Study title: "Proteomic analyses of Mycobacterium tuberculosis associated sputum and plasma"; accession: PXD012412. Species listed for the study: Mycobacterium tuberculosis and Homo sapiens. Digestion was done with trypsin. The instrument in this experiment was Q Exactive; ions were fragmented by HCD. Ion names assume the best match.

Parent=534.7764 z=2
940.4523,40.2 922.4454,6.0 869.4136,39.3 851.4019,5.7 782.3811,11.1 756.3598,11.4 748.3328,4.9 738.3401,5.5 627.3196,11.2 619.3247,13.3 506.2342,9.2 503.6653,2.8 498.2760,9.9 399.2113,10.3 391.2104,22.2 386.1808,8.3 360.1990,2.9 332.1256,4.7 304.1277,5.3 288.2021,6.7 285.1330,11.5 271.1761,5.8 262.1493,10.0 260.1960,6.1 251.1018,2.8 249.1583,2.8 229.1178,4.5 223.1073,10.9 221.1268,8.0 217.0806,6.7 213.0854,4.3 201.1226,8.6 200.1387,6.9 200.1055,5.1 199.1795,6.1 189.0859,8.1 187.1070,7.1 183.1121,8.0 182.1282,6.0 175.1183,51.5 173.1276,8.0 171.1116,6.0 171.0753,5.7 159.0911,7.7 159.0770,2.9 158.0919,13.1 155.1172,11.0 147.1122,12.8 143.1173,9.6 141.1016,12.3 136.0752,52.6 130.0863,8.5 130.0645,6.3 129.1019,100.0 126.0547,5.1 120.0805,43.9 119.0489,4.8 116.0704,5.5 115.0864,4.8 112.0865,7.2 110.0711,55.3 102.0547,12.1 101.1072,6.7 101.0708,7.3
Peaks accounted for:
175.1183  y1
288.2021  y2
391.2104  y3
506.2342  y4
619.3247  y5
782.3811  y6
869.4136  y7
940.4523  y8
200.1387  b2
158.0919  y1-NH3
271.1761  y2-NH3
851.4019  y7-H2O
922.4454  y8-H2O
182.1282  b2-H2O
183.1121  b2-NH3
101.1072  a1
332.1256  internal LDC
112.0865  R-NH3 immonium
136.0752  Y immonium
Match: KASYLDCIR
Match confidence: 99%
Chemical formula: C46H77N13O14S
Explained intensity: 39%
Backbone bonds with an ion: 8 of 8
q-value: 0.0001
Organism: Homo sapiens
Measured neutral mass: 1067.538 Da
Apparently also in the isolation window: TFHFNTVEEVHSR (3+, m/z 534.92): y2 262.1493, b3 386.1808, y3 399.2113, y4 498.2760, y5 627.3196, y6 756.3598